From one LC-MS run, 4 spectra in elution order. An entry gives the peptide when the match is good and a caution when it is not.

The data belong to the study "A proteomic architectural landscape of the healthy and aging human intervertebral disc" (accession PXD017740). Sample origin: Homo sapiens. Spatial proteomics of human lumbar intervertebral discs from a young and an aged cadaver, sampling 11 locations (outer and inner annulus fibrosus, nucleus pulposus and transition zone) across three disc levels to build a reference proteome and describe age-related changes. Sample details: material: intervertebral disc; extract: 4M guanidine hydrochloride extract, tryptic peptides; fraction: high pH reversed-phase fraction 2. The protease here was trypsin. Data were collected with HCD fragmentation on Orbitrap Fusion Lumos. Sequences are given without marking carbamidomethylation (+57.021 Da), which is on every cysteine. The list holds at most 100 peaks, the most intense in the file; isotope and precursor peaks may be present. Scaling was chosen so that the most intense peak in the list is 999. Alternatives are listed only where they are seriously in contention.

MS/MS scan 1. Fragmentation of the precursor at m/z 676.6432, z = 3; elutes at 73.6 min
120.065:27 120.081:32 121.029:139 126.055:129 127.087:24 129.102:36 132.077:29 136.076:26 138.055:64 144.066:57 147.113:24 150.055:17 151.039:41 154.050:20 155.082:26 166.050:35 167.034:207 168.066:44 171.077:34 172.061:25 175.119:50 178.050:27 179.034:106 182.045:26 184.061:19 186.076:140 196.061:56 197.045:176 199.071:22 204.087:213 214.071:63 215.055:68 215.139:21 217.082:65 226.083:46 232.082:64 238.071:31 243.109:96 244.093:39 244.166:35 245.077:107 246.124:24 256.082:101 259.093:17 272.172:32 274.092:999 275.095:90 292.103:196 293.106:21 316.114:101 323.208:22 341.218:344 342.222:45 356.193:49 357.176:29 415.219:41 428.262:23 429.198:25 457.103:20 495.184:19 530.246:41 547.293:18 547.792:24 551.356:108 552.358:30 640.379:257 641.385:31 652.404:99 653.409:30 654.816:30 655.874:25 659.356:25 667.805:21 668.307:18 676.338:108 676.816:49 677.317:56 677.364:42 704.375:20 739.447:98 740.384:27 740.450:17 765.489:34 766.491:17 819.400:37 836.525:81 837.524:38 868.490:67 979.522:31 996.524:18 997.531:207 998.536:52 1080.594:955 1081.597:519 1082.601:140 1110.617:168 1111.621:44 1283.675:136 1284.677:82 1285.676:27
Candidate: DEAIT[Glycan:O-HexNAc1Hex1NeuAc2]PLPPK
Probability correct: 90%
Theoretical neutral mass: 2026.9093 Da | Explained intensity: 59% | From protein: Mimecan (OGN, P20774) | Observed mass: 2026.908 Da | Order not fixed by the main ion series: D1-E2, P6-L7
Matched peaks:
y(1): 147.113
y(2): 244.166
y(3): 341.218
y(5): 551.356
y(6): 652.404
y(7): 765.489
y(8): 836.525
b(2): 245.077
b(3): 316.114
b(4): 429.198
b(5): 530.246
b(7): 740.384
y(1)-H2O: 129.102
y(3)-H2O: 323.208
a(2): 217.082
ox HexNAc fragment: 138.055
ox HexNAc fragment: 144.066
ox HexNAc-2H2O: 168.066
ox HexNAc-H2O: 186.076
ox HexNAc: 204.087
ox NeuAc-H2O: 274.092
ox NeuAc: 292.103
Y0: 1080.594
Y1: 1283.675
int IT: 215.139
int EAIT: 415.219
ox NeuAc-H2O isotope: 275.095
ox NeuAc isotope: 293.106
y(3) isotope: 342.222
y(5) isotope: 552.358
y(6) isotope: 653.409
y(7) isotope: 766.491
y(8) isotope: 837.524
Y0 isotope: 1081.597
Y0 2nd isotope: 1082.601
Y1 isotope: 1284.677
Y1 2nd isotope: 1285.676

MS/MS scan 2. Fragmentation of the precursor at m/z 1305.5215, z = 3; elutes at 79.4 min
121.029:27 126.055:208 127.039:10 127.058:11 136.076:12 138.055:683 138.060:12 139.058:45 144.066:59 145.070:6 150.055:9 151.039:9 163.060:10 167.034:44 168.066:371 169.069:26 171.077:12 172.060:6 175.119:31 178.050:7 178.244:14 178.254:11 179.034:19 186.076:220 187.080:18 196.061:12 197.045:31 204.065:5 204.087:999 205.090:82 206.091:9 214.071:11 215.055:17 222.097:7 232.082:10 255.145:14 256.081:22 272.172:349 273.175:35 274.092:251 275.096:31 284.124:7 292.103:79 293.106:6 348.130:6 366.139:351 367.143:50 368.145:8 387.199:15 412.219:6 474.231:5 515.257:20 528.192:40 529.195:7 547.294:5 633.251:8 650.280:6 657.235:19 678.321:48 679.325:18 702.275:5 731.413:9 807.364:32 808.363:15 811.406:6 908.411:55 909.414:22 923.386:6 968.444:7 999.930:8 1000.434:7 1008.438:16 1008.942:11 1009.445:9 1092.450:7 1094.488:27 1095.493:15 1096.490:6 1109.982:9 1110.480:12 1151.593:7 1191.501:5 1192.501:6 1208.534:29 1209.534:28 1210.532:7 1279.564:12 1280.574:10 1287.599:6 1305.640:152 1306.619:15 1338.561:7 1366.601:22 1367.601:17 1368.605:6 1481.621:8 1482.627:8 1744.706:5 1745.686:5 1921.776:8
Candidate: no reliable match
Observed mass: 3913.543 Da

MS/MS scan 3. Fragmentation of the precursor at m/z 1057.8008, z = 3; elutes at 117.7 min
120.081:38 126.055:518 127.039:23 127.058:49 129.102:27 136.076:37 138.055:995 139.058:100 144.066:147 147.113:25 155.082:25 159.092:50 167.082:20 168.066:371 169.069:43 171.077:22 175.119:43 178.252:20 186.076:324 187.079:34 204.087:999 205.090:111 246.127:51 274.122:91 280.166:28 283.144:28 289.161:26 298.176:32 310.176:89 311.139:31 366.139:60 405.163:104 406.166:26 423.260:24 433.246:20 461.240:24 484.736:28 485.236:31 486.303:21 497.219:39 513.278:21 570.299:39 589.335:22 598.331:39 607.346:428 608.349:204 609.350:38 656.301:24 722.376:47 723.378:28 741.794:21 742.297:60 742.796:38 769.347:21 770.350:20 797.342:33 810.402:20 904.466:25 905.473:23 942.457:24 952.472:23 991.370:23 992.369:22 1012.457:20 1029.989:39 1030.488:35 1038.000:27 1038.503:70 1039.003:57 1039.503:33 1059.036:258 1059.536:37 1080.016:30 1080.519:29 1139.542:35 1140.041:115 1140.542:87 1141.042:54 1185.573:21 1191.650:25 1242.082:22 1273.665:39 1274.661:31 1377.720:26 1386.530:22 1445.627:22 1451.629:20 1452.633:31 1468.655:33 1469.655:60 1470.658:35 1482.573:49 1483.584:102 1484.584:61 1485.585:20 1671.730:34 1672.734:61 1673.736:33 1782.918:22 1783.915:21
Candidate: YFWYHN[Glycan:HexNAc3Hex3]DTLLDPSLYK via the M+1 peak
Probability correct: 90%
Theoretical neutral mass: 3169.3802 Da | Explained intensity: 67% | From protein: Cartilage intermediate layer protein 1 (CILP, O75339) | Observed mass: 3170.381 Da (M+1 peak) | Order not fixed by the main ion series: Y1-F2, Y4-H5, N6-L10, P12-S13
Matched peaks:
y(1): 147.113
y(2): 310.176
y(3): 423.260
y(5): 607.346
y(6): 722.376
b(2): 311.139
b(3): 497.219
b(5): 797.342
b(11): 1468.655
y(1)-H2O: 129.102
y(5)-H2O: 589.335
b(11)-NH3: 1451.629
a(2): 283.144
a(5): 769.347
ox HexNAc fragment: 138.055
ox HexNAc fragment: 144.066
ox HexNAc-2H2O: 168.066
ox HexNAc-H2O: 186.076
ox HexNAc: 204.087
ox HexHexNAc: 366.139
Y0 2+: 1038.000
Y1 2+: 1139.542
int PSL-H2O: 280.166
int PSL: 298.176
int PSLY: 461.240
immonium F: 120.081
immonium Y: 136.076
immonium W: 159.092
ox HexNAc fragment isotope: 139.058
ox HexNAc-2H2O isotope: 169.069
ox HexNAc-H2O isotope: 187.079
ox HexNAc isotope: 205.090
y(5) isotope: 608.349
y(5) 2nd isotope: 609.350
y(6) isotope: 723.378
a(5) isotope: 770.350
Y0 2+ isotope: 1038.503
Y0 2+ 2nd isotope: 1039.003
Y0 2+ 3rd isotope: 1039.503
Y1 2+ isotope: 1140.041
Y1 2+ 2nd isotope: 1140.542
Y1 2+ 3rd isotope: 1141.042
b(11)-NH3 isotope: 1452.633
b(11) isotope: 1469.655
b(11) 2nd isotope: 1470.658

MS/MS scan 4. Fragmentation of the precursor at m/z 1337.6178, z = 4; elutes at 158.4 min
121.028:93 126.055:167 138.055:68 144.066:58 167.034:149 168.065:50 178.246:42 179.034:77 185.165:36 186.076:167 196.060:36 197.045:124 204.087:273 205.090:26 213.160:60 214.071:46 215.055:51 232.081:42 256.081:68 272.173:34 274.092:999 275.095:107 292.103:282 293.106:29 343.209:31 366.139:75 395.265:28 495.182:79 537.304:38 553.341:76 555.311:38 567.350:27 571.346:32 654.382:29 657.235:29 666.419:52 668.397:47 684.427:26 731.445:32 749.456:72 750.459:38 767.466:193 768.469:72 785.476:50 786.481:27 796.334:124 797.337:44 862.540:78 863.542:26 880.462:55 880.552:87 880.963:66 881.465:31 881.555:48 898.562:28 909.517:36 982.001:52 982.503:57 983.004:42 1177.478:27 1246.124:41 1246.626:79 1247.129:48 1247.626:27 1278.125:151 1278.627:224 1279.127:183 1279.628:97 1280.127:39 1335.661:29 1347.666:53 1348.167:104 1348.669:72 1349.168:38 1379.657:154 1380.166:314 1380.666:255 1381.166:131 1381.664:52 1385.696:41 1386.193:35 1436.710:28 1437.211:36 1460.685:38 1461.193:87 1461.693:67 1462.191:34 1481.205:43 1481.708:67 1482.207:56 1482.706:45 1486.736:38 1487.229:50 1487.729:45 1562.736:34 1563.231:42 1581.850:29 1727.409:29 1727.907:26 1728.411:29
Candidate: unassigned
Observed mass: 5346.442 Da